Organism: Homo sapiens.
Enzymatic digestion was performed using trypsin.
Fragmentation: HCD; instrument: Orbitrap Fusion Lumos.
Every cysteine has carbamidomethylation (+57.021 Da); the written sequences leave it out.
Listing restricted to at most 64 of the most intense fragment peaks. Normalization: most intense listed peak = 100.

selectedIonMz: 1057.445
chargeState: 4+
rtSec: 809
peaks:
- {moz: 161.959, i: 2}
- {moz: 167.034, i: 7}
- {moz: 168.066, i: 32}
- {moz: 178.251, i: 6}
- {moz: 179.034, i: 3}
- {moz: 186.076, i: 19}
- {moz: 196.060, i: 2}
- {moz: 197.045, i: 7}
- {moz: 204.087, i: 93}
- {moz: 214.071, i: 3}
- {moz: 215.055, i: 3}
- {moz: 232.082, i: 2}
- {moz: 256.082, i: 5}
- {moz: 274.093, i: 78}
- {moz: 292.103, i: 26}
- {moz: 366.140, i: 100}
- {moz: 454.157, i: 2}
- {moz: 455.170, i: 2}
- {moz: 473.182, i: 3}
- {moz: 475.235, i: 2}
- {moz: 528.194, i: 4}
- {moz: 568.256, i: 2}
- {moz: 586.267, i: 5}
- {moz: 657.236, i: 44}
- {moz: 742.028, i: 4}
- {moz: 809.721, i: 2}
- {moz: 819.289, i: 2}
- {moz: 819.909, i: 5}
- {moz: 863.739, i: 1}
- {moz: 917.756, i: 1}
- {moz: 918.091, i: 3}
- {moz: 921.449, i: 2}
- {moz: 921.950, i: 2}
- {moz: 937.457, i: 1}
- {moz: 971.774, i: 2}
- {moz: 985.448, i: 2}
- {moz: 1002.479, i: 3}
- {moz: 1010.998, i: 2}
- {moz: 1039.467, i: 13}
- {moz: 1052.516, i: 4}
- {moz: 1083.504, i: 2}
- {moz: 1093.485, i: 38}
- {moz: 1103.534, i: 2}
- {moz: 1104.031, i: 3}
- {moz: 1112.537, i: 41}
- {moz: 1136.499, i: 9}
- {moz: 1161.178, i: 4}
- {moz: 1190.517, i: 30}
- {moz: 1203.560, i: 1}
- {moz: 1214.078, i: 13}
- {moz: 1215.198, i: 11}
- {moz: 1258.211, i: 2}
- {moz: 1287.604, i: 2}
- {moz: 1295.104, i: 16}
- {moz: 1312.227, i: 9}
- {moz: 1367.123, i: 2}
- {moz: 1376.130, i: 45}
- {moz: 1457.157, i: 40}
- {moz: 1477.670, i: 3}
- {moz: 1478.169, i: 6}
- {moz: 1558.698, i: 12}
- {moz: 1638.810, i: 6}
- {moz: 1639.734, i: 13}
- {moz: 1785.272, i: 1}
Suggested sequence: unidentified